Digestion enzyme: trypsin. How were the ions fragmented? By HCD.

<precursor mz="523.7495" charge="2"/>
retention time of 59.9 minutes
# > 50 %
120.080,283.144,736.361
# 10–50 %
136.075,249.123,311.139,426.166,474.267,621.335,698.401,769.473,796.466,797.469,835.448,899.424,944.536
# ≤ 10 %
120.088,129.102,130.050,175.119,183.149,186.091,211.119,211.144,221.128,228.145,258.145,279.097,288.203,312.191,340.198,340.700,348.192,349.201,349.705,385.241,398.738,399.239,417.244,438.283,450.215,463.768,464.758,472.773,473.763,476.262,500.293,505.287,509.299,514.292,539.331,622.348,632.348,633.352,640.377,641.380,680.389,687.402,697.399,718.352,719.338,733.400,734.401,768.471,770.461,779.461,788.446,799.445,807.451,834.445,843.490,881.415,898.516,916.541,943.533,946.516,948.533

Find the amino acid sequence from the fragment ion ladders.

The precursor ion (m/z 523.7495, charge 2+) has a neutral mass of 1045.484 Da.

y series, C-terminal end first, starting from the mass of water plus a proton (19.018):
y1 175.119: +156.101 = R
y2 288.203: +113.084 = L/I
y3 417.244: +129.041 = E
y4 474.267: +57.023 = G
y5 621.335: +147.068 = F
y6 736.361: +115.026 = D
y7 899.424: +163.063 = Y
Gap between the last y ion and the whole peptide (MH+): 147.07 = F

We read the b series from the N-terminus, starting from a proton (1.007):
b2 311.139: +310.132 = possibly F + Y (order not shown)
b3 426.166: +115.027 = D

Assigned peptide FYDFGEIR, theoretical mass 1045.487 Da. The masses do not tell L from I, so that choice is not read from the ladders.

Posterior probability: 99%
Labelled peaks:
m/z 175.119: y1
m/z 288.203: y2
m/z 417.244: y3
m/z 474.267: y4
m/z 621.335: y5
m/z 736.361: y6
m/z 899.424: y7
m/z 450.215: y7 2+
m/z 311.139: b2
m/z 426.166: b3
m/z 399.239: y3-H2O
m/z 718.352: y6-H2O
m/z 719.338: y6-NH3
m/z 881.415: y7-H2O
m/z 283.144: a2
m/z 279.097: internal YD
m/z 120.080: Imm-F
m/z 136.075: Imm-Y